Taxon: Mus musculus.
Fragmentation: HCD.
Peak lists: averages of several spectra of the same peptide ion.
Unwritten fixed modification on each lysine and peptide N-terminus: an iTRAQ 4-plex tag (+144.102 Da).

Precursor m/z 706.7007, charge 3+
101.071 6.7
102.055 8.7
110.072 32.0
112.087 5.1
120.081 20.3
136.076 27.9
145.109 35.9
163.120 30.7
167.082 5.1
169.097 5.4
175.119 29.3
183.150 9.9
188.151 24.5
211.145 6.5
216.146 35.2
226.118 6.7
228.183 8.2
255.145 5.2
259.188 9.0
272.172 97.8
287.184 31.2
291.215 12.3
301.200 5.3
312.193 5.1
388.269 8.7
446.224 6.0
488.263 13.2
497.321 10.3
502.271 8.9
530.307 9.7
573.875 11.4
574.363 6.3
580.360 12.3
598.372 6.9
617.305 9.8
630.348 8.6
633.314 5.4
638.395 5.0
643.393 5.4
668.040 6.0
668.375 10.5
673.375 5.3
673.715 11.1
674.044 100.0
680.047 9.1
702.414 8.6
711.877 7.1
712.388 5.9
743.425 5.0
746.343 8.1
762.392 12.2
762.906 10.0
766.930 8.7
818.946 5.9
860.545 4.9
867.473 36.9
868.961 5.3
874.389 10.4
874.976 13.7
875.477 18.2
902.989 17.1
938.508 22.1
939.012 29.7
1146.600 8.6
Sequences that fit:
1. AAPLTYIKQEEFS[Phospho]PR 99%
Modified residues: phosphorylation on S13
Intensity explained: 71%
Cleavages seen: 8 of 14
Residues whose order the peaks leave open: P3-L4, Y6-E10, F12-S13
Fragment assignments: 175.119 = y1, 272.172 = y2, 216.146 = b1, 287.184 = b2, 497.321 = b4, 598.372 = b5, 702.414 = b10++, 766.930 = b11++, 255.145 = y2-NH3, 488.263 = y4-H3PO4, 617.305 = y5-H3PO4, 746.343 = y6-H3PO4, 1146.600 = y8-H3PO4, 630.348 = y9-H3PO4++, 711.877 = y10-H3PO4++, 818.946 = y12-H3PO4++, 867.473 = y13-H3PO4++, 902.989 = y14-H3PO4++, 580.360 = b5-H2O, 743.425 = b6-H2O, 874.976 = b13-H3PO4++, 188.151 = a1, 259.188 = a2, 674.044 = precursor-H3PO4+++, 169.097 = AP internal, 183.150 = PL-CO internal, 211.145 = PL internal, 312.193 = PLT internal, 530.307 = KQE internal, 643.393 = IKQE internal, 860.545 = PLTYIK internal, 101.071 = immonium Q, 102.055 = immonium E, 112.087 = immonium R-NH3, 120.081 = immonium F, 136.076 = immonium Y, 145.109 = tag ion, 712.388 = y10-H3PO4++ M+1, 875.477 = b13-H3PO4++ M+1